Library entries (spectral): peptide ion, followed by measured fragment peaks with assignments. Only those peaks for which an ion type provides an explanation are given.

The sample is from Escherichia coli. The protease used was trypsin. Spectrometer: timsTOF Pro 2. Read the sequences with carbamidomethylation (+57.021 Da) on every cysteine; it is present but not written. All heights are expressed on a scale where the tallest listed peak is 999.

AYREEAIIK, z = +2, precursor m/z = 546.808
260.195; I=29 (y2+)
363.213; I=30 (a3+)
373.281; I=77 (y3+)
391.212; I=37 (b3+)
408.208; I=38 (b7-H2O++)
649.301; I=85 (b5+)
720.332; I=462 (b6+)
805.424; I=208 (a7+)
833.419; I=999 (b7+)
841.474; I=42 (y7-NH3+)
918.509; I=108 (a8+)
946.498; I=316 (b8+)
1021.579; I=40 (y8+)
How sure: 98%